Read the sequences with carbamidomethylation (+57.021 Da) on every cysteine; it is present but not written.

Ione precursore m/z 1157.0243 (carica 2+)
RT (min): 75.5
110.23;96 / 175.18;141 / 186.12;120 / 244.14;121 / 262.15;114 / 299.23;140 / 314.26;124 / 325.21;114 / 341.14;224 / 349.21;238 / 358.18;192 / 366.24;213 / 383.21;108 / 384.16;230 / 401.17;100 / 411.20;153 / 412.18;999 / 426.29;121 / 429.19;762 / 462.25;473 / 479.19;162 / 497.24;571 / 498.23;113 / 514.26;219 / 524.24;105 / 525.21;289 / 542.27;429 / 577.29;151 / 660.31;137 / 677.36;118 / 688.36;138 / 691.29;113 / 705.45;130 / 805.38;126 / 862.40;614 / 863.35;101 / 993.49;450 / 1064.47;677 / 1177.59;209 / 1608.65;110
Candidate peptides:
#1 NGANAIYSGASEIAMGNNDLSSR via the M+1 peak	probable, 90%
Modifications: none; Formula: C93H150N30O37S; Intensity explained: 41%; Measured neutral mass: 2312.034 Da (M+1 peak); Order not fixed by the main ion series: N1-Y7, S8-E12
Marked peaks:
110.23;96 n/a / 175.18;141 y_1 / 186.12;120 n/a / 244.14;121 y_2-H2O / 262.15;114 y_2 / 299.23;140 n/a / 314.26;124 n/a / 325.21;114 n/a / 341.14;224 n/a / 349.21;238 y_3 / 358.18;192 n/a / 366.24;213 n/a / 383.21;108 n/a / 384.16;230 n/a / 401.17;100 n/a / 411.20;153 b_5-NH3 / 412.18;999 n/a / 426.29;121 n/a / 429.19;762 n/a / 462.25;473 y_4 / 479.19;162 n/a / 497.24;571 n/a / 498.23;113 n/a / 514.26;219 n/a / 524.24;105 b_6-NH3 / 525.21;289 n/a / 542.27;429 n/a / 577.29;151 y_5 / 660.31;137 n/a / 677.36;118 n/a / 688.36;138 y_13-H2O^2+ / 691.29;113 y_6 / 705.45;130 n/a / 805.38;126 y_7 / 862.40;614 y_8 / 863.35;101 y_8 isotope / 993.49;450 y_9 / 1064.47;677 y_10 / 1177.59;209 y_11 / 1608.65;110 y_16

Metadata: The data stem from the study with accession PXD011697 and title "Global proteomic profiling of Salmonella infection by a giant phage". Sample origin: Salmonella phage SPN3US. Sample details: material: cells; medium: M9CA medium with glucose. The enzyme used for digestion was trypsin. Spectrometer: Orbitrap Fusion Lumos. The fragment scans are low resolution (about ±0.5 m/z).